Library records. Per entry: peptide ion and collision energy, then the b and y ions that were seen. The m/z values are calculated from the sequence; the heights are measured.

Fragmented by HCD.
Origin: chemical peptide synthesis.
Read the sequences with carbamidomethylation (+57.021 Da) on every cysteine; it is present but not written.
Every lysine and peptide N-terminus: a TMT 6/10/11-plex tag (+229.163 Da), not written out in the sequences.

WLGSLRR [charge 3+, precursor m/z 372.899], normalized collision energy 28
166.1137   3 [y2++]
175.1190   100 [y1]
222.6557   14 [y3++]
266.1717   12 [y4++]
294.6824   13 [y5++]
331.2201   7 [y2]
351.2245   26 [y6++]
416.2495   69 [b1]
471.7898   50 [b6++]
529.3336   22 [b2]
531.3362   5 [y4]
586.3550   20 [b3]
588.3576   9 [y5]
673.3871   13 [b4]
701.4417   5 [y6]
786.4711   4 [b5]

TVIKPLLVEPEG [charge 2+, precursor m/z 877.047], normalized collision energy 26
205.0819   2 [y2]
302.1347   20 [y3]
331.2179   2 [b1]
430.2863   2 [b2]
431.1772   3 [y4]
543.3704   2 [b3]
555.8862   5 [b6++]
612.4282   14 [b7++]
661.9624   28 [b8++]
726.4837   100 [b9++]
775.0101   5 [b10++]
839.5314   12 [b11++]
853.4666   3 [y8]
900.6282   6 [b4]
1110.7651   1 [b6]
1210.7245   1 [y9]
1223.8491   2 [b7]
1322.9176   4 [b8]
1451.9602   9 [b9]

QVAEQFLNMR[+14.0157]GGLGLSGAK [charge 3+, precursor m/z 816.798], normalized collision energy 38
120.0811   23 [F immonium]
358.2288   100 [b1]
376.2757   39 [y1]
447.3128   17 [y2]
457.2972   43 [b2]
504.3343   28 [y3]
528.3343   27 [b3]
591.3663   43 [y4]
645.3817   5 [y11++]
657.3769   32 [b4]
702.4031   8 [y12++]
704.4504   7 [y5]
730.8977   6 [b10++]
761.4719   30 [y6]
785.4355   77 [b5]
832.4794   13 [y14++]
844.4612   5 [b13++]
874.5559   6 [y7]
896.5087   21 [y15++]
929.5140   7 [b15++]
931.5774   11 [y8]
932.5039   25 [b6]
961.0300   13 [y16++]
988.5989   34 [y9]
996.5485   34 [y17++]
1001.5407   9 [b17++]
1037.0593   6 [b18++]
1045.5880   11 [b7]
1046.0828   38 [y18++]
1159.6309   7 [b8]
1290.6714   5 [b9]

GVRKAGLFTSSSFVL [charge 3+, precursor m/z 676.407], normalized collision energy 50
132.1019   56 [y1]
231.1703   100 [y2]
287.1917   49 [b1]
386.2601   58 [b2]
485.8317   12 [b5++]
514.3425   80 [b6++]
542.3612   47 [b3]
570.8845   90 [b7++]
644.4187   76 [b8++]
694.9426   59 [b9++]
738.4586   42 [b10++]
781.9746   10 [b11++]

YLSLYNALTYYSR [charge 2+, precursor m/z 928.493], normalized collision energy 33
175.1190   47 [y1]
262.1510   6 [y2]
393.2336   100 [b1]
425.2143   9 [y3]
506.3176   67 [b2]
588.2776   11 [y4]
593.3496   48 [b3]
689.3253   14 [y5]
706.4337   32 [b4]
802.4094   11 [y6]
869.4970   29 [b5]
873.4465   19 [y7]
983.5400   23 [b6]
987.4894   17 [y8]
1054.5770   26 [b7]
1150.5527   31 [y9]
1167.6611   17 [b8]
1263.6368   13 [y10]
1268.7089   12 [b9]
1350.6688   44 [y11]
1463.7529   25 [y12]

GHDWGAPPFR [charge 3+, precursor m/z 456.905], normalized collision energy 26
175.1190   5 [y1]
212.6289   10 [b2++]
258.6501   39 [y4++]
270.1424   23 [b3++]
287.1917   1 [b1]
294.1686   1 [y5++]
363.1821   24 [b4++]
391.6928   100 [b5++]
415.7190   1 [y7++]
419.2401   19 [y3]
424.2506   14 [b2]
427.2113   32 [b6++]
475.7377   2 [b7++]
516.2929   87 [y4]
539.2775   44 [b3]
587.3300   12 [y5]
644.3515   62 [y6]
725.3568   2 [b4]
782.3783   8 [b5]
830.4308   8 [y7]
853.4154   13 [b6]
945.4577   1 [y8]

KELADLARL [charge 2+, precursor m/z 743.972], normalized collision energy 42
288.2030   6 [y2]
359.2401   61 [y3]
450.7996   6 [b4++]
472.3242   82 [y4]
508.3130   100 [b5++]
564.8551   18 [b6++]
587.4281   9 [b1]
600.3737   11 [b7++]
658.3882   9 [y6]
678.4242   5 [b8++]
716.4707   12 [b2]
771.4723   8 [y7]
829.5547   5 [b3]
1015.6188   31 [b5]
1128.7029   3 [b6]

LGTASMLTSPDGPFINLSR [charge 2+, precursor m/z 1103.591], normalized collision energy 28
175.1190   3 [y1]
262.1510   1 [y2]
343.2543   13 [b1]
375.2350   2 [y3]
400.2757   4 [b2]
489.2780   4 [y4]
501.3234   7 [b3]
572.3605   9 [b4]
602.3621   2 [y5]
659.3926   6 [b5]
790.4330   10 [b6]
846.4832   2 [y7]
903.5047   100 [y8]
1004.5648   15 [b8]
1091.5968   15 [b9]
1115.5844   16 [y10]
1202.6165   9 [y11]
1303.6765   62 [b11]
1360.6980   2 [b12]
1416.7482   5 [y13]
1547.7887   3 [y14]
1634.8207   3 [y15]
1863.9269   2 [y18]